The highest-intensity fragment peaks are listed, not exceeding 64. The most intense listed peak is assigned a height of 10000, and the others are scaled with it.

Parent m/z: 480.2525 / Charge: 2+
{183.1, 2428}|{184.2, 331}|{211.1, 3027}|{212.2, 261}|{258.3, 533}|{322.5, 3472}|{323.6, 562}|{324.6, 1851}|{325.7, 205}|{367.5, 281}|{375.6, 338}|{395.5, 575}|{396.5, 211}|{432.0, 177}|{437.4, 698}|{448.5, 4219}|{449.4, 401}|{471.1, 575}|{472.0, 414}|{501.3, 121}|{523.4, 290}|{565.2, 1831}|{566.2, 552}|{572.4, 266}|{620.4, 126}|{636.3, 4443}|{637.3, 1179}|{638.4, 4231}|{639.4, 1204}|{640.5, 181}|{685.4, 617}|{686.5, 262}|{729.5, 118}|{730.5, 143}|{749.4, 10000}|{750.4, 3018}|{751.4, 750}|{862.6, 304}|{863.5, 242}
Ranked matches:
1) PILAQDM[Oxidation]R (high)
Modified residues: oxidation on M7 | Molecular formula: C40H70N12O13S | Calculated monoisotopic mass: 958.4906 Da | Mass error: -0.2 ppm | Explained intensity: 78% | Bonds covered: 6 of 7 | Organism: Synechocystis sp. | Residues whose order the peaks leave open: M7-R8
Peak labels:
y2: 322.5
y3: 437.4
y4: 565.2
y5: 636.3
y6: 749.4
y7: 862.6
b2: 211.1
b3: 324.6
b4: 395.5
b5: 523.4
b6: 638.4
b6-18: 620.4
a2: 183.1
b4 isotope: 396.5
y4 isotope: 566.2
y5 isotope: 637.3
b6 isotope: 639.4
y6 isotope: 750.4

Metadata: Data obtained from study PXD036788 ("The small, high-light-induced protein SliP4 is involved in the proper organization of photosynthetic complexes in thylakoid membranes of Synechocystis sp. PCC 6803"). The sample comes from Synechocystis sp. PCC 6803. enzyme=trypsin. Instrument: LTQ Orbitrap Velos. MS2 resolution: low (0.5 m/z tolerance).